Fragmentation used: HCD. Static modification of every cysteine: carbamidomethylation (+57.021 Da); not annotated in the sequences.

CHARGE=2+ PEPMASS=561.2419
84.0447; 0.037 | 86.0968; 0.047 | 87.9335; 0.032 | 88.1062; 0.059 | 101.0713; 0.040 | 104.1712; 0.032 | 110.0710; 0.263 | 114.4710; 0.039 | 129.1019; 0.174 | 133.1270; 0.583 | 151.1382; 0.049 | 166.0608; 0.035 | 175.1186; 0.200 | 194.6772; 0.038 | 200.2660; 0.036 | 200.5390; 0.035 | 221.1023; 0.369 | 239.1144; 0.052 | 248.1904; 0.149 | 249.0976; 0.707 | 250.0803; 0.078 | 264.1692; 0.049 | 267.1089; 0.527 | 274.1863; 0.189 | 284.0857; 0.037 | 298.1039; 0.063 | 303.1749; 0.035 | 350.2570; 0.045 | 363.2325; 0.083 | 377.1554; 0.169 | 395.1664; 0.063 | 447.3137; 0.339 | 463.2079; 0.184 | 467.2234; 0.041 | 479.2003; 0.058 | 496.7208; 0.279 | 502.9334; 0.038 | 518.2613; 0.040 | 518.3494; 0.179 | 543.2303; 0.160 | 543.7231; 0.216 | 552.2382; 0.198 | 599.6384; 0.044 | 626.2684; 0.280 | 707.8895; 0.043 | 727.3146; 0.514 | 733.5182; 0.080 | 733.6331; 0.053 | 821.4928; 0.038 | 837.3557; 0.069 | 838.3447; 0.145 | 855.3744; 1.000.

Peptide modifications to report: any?
The answer is no.

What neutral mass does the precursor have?
Neutral mass = 2 × (m/z − 1.00728) = 1120.469 Da.

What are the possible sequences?
EHQTYCQR
Assignment confidence: very high

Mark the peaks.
{"84.0447": "Imm-E-H2O", "101.0713": "Imm-Q", "110.0710": "Imm-H", "175.1186": "y1+", "239.1144": "a2+", "249.0976": "b2-H2O+", "267.1089": "b2+", "303.1749": "y2+", "377.1554": "b3-H2O+", "395.1664": "b3+", "463.2079": "y3+", "496.7208": "y7++", "552.2382": "prec-H2O++", "626.2684": "y4+", "727.3146": "y5+", "837.3557": "y6-H2O+", "838.3447": "y6-NH3+", "855.3744": "y6+"}

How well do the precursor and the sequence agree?
The error is -2.4 ppm relative to the theoretical m/z of 561.2433.

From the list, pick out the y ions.
y1, y2, y3, y4, y5, y6 and y7.